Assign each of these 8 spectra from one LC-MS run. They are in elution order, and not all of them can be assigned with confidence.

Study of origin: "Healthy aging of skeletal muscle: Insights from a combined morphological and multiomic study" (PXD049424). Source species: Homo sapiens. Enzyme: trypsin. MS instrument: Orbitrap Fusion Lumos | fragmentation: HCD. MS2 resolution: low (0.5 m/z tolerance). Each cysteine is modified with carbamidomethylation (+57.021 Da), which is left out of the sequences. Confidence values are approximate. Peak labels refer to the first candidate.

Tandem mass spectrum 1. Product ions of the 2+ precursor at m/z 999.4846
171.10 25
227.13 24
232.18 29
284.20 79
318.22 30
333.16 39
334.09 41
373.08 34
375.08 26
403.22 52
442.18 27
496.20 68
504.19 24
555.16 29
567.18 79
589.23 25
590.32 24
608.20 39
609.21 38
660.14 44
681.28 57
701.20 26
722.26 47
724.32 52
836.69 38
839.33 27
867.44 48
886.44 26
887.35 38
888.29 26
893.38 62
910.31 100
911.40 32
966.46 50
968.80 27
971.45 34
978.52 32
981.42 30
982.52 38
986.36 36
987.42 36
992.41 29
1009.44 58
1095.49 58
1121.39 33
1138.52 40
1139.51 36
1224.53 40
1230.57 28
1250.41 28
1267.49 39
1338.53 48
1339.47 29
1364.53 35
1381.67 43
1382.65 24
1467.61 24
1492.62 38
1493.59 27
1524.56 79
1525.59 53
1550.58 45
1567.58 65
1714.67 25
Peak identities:
b2: 171.10
y2: 232.18
b3: 284.20
y3: 333.16
a4: 403.22
y4: 496.20
y5: 567.18
a6: 589.23
y6: 724.32
y7: 839.33
y8: 910.31
y8 isotope: 911.40
y9-NH3: 992.41
y9: 1009.44
y10: 1138.52
y10 isotope: 1139.51
y11: 1267.49
y12: 1381.67
y12 isotope: 1382.65
y14: 1567.58
y15: 1714.67
Possible identities:
  IGIFGENEEVADR[+0.9840]AYTGR (90%)

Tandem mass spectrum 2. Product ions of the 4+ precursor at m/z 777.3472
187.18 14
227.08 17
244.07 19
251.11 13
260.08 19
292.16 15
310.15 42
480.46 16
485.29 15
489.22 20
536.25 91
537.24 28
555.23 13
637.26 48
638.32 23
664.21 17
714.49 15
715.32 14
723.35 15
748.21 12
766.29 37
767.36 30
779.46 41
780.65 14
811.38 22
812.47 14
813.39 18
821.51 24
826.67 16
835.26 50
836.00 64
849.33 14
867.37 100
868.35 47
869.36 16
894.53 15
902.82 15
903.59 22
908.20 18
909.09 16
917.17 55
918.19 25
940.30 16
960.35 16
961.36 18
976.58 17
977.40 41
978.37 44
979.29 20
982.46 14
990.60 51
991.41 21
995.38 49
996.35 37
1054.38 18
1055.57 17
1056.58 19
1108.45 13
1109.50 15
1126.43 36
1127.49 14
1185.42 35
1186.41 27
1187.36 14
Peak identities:
b2 or y2-H2O: 292.16
y2: 310.15
y4: 536.25
y4 isotope: 537.24
y5: 637.26
y5 isotope: 638.32
b5: 664.21
y6: 766.29
b12++: 779.46
b6: 811.38
b6 isotope: 812.47
b13++: 836.00
y7-H2O: 849.33
y7: 867.37
y7 isotope: 868.35
b14++: 917.17
b7: 940.30
y15++: 961.36
y8-H2O: 977.40
y8-NH3: 978.37
y8-NH3 isotope: 979.29
y8: 995.38
y8 isotope: 996.35
b16++: 1056.58
y9-H2O: 1108.45
y9: 1126.43
y9 isotope: 1127.49
Possible identities:
  KYQEDFEN[+0.9840]MKDQIYFMQTETPEYK (50%)
  KYQEDFENMKDQ[+0.9840]IYFMQTETPEYK (40%)
The fragments leave the site open.

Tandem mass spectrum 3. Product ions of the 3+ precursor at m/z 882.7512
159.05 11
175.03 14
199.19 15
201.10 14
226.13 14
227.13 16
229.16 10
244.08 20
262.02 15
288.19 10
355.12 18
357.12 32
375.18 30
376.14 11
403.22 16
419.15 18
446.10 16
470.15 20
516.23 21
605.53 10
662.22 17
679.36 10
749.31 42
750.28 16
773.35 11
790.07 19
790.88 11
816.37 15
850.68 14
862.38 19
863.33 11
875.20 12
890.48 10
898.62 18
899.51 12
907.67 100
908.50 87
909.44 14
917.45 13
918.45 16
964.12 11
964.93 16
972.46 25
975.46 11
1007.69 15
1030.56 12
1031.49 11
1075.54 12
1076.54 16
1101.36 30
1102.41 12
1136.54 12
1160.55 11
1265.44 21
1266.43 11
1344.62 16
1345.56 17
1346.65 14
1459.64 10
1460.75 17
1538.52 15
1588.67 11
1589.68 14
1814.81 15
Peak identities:
imm W: 159.05
y1: 175.03
b2-H2O: 244.08
b2: 262.02
b3-H2O: 357.12
b3: 375.18
y3: 403.22
b4: 446.10
y4: 516.23
y5-NH3: 662.22
y5: 679.36
y6: 816.37
y16++: 907.67
y7: 917.45
y17++: 964.93
b18-H2O++: 975.46
y8: 1030.56
y19++: 1101.36
y20++: 1136.54
y12: 1344.62
y13: 1459.64
y14: 1588.67
y16: 1814.81
Possible identities:
  CTLAWSLPQ[+0.9840]EDGGAEITHYIVER (75%)

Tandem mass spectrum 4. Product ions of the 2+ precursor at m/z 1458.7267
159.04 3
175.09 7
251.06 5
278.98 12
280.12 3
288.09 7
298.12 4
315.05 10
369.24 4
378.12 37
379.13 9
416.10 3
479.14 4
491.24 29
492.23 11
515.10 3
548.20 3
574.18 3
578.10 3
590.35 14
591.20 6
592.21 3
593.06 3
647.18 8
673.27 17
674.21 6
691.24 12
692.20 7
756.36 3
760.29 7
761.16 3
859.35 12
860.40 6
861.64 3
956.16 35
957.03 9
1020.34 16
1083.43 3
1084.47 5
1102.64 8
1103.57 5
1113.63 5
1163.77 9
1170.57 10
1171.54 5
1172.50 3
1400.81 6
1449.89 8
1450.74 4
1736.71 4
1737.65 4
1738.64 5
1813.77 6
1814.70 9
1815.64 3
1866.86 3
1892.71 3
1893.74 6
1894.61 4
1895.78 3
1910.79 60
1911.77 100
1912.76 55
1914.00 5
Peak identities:
imm W: 159.04
y1: 175.09
a2: 251.06
b2: 278.98
b3: 378.12
b3 isotope: 379.13
b4: 491.24
b4 isotope: 492.23
b5: 590.35
b5 isotope: 591.20
b6-H2O: 673.27
b6-H2O isotope: 674.21
b6: 691.24
y6: 756.36
b7-H2O: 859.35
b7-H2O isotope: 860.40
y17++: 956.16
y18++: 1020.34
y9: 1083.43
b9-H2O: 1084.47
b9: 1102.64
b9 isotope: 1103.57
y20++: 1163.77
y10: 1170.57
y16: 1813.77
b16-H2O: 1814.70
b16-H2O isotope: 1815.64
y17-H2O: 1892.71
y17-NH3: 1893.74
y17-NH3 isotope: 1894.61
y17: 1910.79
b17-H2O: 1911.77
b17-H2O isotope: 1912.76
Possible identities:
  DYVIVTWKPPNTTTESPVMGYFVDR isolated at M+1 (95%)

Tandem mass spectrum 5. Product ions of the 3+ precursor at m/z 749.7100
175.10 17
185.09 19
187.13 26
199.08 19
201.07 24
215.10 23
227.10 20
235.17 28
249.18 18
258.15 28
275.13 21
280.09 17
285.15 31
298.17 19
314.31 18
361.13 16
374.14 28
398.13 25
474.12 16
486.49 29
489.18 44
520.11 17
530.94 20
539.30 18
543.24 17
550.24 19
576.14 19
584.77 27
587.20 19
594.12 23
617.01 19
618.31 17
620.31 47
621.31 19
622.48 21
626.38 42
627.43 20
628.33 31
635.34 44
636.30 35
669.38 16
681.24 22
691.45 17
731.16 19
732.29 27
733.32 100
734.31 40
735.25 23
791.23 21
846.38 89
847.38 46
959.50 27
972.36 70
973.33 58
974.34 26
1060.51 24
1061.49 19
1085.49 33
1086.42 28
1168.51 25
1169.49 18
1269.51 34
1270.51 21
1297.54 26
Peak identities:
y2: 275.13
b2: 285.15
y3: 374.14
b3: 398.13
y4: 489.18
y9++: 530.94
b9++: 543.24
b10-H2O++: 584.77
y5: 620.31
y5 isotope: 621.31
b11-H2O++: 635.34
y6: 733.32
y6 isotope: 734.31
y7: 846.38
y7 isotope: 847.38
y8: 959.50
b8: 972.36
y9: 1060.51
y9 isotope: 1061.49
b9: 1085.49
b9 isotope: 1086.42
b10-H2O: 1168.51
b10-H2O isotope: 1169.49
b11-H2O: 1269.51
b11-H2O isotope: 1270.51
Possible identities:
  FHIENTDDLTTLIIMDVQK isolated at M+1 (40%)
  FHIEN[+0.9840]TDDLTTLIIMDVQK (35%)

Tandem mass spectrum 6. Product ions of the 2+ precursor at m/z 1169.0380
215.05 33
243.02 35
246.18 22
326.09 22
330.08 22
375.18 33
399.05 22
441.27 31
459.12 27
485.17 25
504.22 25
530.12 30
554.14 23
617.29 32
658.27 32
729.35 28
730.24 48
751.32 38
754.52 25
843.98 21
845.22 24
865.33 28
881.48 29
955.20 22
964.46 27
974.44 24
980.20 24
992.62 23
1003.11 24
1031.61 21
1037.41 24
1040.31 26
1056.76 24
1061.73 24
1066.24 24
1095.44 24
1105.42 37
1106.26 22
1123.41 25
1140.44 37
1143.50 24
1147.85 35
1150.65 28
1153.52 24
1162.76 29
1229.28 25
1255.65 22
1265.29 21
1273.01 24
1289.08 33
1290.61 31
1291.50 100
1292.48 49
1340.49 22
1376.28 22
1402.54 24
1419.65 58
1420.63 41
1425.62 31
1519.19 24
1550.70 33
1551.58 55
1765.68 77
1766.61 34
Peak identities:
a2: 215.05
b2: 243.02
y2: 246.18
b3-H2O: 326.09
y3: 375.18
b4: 459.12
y4: 504.22
b5-H2O: 554.14
y5: 617.29
y6: 730.24
y7: 845.22
y8: 974.44
y9: 1105.42
y9 isotope: 1106.26
y11: 1291.50
y11 isotope: 1292.48
y12-NH3: 1402.54
y12: 1419.65
y12 isotope: 1420.63
y13: 1550.70
y15: 1765.68
y15 isotope: 1766.61
Possible identities:
  LETDISQMQGEMEDILQ[+0.9840]EAR (99%)

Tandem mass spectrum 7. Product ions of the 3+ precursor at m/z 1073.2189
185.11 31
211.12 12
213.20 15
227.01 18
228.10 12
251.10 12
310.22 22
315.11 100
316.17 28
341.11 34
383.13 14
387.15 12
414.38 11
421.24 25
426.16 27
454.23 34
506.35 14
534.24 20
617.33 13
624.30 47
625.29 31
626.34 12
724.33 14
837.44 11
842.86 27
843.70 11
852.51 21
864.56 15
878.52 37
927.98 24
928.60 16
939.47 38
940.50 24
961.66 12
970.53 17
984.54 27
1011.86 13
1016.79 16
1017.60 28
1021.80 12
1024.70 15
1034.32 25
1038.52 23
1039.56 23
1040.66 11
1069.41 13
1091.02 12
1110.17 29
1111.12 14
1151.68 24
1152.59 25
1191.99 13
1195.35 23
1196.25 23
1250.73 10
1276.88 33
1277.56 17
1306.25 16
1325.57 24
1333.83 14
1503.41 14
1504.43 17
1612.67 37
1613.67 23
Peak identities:
a2: 185.11
b2: 213.20
b3: 310.22
y3: 315.11
b4-H2O: 421.24
y6: 624.30
y8: 852.51
y9: 939.47
y9 isotope: 940.50
b18++: 984.54
y10: 1038.52
b10-NH3: 1039.56
b10-NH3 isotope: 1040.66
y21++: 1110.17
y11: 1151.68
y23++: 1195.35
y12: 1250.73
y24++: 1276.88
y28++: 1503.41
Possible identities:
  VLPENIYGIGEPCETSDAVLVSEVPLVPAK with a sodium ion in place of a proton (+21.982 Da) (unlocalised) (40%)

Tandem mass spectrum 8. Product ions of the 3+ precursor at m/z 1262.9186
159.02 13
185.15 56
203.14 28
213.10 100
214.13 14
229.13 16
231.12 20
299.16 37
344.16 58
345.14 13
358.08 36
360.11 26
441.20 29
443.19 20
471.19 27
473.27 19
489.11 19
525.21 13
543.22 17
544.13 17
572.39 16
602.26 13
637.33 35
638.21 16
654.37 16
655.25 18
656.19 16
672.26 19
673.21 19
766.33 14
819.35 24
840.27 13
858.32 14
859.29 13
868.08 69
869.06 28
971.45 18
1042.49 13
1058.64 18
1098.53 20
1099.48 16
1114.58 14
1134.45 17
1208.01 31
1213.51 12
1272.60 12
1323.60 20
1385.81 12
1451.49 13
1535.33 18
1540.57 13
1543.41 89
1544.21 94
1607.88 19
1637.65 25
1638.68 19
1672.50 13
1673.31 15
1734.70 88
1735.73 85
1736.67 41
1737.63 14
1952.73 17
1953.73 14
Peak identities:
imm W: 159.02
a2: 185.15
b2: 213.10
b3: 344.16
y3: 441.20
b4: 443.19
y9++ or b5: 572.39
y5: 637.33
y5 isotope: 638.21
y6: 766.33
y13++: 819.35
y14++: 868.08
y8: 1042.49
y18++ or b19-H2O++: 1114.58
y19++: 1208.01
y22++: 1385.81
y23++: 1451.49
y12: 1540.57
y25++: 1543.41
y26++: 1607.88
y13: 1637.65
y13 isotope: 1638.68
y27++: 1672.50
y14: 1734.70
y14 isotope: 1735.73
Possible identities:
  VLMVEEPSMNLEWLYGCPPPYHTFEEPVYMK isolated at M+1 (70%)